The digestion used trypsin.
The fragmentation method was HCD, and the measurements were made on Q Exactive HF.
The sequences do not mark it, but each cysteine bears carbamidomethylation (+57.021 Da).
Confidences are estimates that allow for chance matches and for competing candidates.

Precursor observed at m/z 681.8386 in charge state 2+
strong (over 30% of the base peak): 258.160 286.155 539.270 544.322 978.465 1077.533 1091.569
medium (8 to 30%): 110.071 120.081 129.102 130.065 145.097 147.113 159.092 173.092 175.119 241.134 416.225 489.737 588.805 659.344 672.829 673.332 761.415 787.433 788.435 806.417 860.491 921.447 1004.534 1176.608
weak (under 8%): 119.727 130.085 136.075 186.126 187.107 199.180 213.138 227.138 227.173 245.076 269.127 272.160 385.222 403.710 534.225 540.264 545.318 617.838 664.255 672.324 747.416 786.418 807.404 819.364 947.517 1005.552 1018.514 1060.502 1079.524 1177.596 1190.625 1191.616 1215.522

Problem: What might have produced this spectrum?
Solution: WVVGDFDKPSGR
Est. probability: 90%
Also possible: none

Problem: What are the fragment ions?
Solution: 175.119 y1, 416.225 y4, 544.322 y5, 659.344 y6, 806.417 y7, 403.710 y7^2, 921.447 y8, 978.465 y9, 489.737 y9^2, 1077.533 y10, 539.270 y10^2, 1176.608 y11, 588.805 y11^2, 286.155 b2, 385.222 b3, 819.364 b7, 1060.502 y10-NH3, 258.160 a2, 673.332 precursor-NH3^2, 120.081 Imm-F, 159.092 Imm-W

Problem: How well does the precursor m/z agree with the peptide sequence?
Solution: The expected m/z is 681.8437, making the error -7.4 ppm.

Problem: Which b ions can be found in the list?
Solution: b2, b3 and b7.